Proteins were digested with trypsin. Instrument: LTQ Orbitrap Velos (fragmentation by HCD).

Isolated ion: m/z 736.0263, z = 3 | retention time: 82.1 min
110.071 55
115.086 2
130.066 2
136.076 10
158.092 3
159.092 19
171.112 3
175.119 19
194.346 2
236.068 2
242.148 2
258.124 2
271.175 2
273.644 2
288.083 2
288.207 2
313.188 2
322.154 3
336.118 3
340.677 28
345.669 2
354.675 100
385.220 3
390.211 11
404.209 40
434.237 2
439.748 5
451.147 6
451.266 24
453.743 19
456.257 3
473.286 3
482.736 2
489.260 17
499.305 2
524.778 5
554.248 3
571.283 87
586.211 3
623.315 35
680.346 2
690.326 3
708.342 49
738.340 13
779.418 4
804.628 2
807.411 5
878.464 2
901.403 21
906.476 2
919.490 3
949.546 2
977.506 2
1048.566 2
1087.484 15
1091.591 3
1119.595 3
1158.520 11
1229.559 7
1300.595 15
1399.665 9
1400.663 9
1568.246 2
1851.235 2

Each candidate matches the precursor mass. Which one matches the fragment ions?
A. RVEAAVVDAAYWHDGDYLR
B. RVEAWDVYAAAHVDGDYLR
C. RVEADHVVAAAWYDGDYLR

C (RVEADHVVAAAWYDGDYLR). Totals of matched b and y ions: 7 for A, 7 for B and 23 for C.

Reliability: 0.99
Peak identities: 175.119 y1, 288.207 y2, 451.266 y3, 623.315 y5, 738.340 y6, 901.403 y7, 1087.484 y8, 1158.520 y9, 1229.559 y10, 1300.595 y11, 1399.665 y12, 385.220 b3, 456.257 b4, 571.283 b5, 708.342 b6, 354.675 b6^2+, 807.411 b7, 404.209 b7^2+, 906.476 b8, 453.743 b8^2+, 489.260 b9^2+, 524.778 b10^2+, 1119.595 b11, 158.092 y1-NH3, 271.175 y2-NH3, 434.237 y3-NH3, 690.326 b6-H2O, 345.669 b6-H2O^2+, 680.346 a6, 779.418 a7, 1091.591 a11, 171.112 int(VA), 242.148 int(VAA), 258.124 int(AW), 288.083 int(DGD), 313.188 int(VAAA), 336.118 int(YDG), 451.147 int(YDGD), 110.071 imm H, 136.076 imm Y, 159.092 imm W, 1400.663 y12 isotope